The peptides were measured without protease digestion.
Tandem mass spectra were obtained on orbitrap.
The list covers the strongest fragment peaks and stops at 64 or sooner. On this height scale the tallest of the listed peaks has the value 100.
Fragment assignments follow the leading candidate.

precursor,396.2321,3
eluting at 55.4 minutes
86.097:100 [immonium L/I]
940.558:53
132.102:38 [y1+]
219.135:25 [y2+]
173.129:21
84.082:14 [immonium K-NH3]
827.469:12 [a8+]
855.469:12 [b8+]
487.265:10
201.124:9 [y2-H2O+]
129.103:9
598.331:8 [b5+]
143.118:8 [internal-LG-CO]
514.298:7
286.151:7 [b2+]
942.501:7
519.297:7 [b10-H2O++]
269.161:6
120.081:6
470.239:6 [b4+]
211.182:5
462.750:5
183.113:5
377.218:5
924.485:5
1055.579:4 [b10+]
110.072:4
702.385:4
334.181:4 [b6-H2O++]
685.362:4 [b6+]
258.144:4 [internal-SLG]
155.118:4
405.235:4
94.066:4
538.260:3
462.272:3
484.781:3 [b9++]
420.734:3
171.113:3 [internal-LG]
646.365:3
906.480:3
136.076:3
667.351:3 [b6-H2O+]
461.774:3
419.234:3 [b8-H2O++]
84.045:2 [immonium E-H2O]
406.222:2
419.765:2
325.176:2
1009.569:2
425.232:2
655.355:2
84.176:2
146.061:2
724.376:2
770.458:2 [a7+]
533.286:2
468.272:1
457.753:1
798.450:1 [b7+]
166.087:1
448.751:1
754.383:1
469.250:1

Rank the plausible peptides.
1. REPSKSLGISI (0.99)

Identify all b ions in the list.
b2, b4, b5, b6, b7, b8, b9 and b10.

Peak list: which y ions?
y1 and y2.

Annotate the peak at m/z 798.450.
The m/z 798.450 peak is b7+, meaning the first 7 residues (REPSKSL), charge 1+.